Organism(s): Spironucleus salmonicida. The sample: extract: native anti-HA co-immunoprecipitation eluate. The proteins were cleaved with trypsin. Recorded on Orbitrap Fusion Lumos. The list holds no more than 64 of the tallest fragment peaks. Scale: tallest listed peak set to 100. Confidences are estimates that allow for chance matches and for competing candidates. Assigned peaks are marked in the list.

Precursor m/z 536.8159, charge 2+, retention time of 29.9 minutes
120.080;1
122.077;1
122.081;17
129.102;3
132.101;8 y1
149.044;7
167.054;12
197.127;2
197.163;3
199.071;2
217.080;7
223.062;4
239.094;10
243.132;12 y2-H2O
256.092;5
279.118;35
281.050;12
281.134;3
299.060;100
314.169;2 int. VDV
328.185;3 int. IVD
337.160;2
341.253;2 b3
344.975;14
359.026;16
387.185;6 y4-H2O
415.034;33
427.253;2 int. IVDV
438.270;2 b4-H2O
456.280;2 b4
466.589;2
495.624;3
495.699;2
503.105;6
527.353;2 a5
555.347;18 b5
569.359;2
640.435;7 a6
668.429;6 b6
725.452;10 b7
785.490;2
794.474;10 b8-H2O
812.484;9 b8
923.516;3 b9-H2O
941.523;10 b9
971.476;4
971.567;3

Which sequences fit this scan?
KIVDVLGSEL, 0.99

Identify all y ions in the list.
y1.

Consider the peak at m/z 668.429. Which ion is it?
Assignment for m/z 668.429: b6, i.e. the first 6 residues (KIVDVL), charge 1+.

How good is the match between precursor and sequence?
The computed m/z is 536.8161; the error is therefore -0.3 ppm.

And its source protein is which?
H(+)-transporting two-sector ATPase (SS50377_11106, V6LVP9), residues 633 to 642.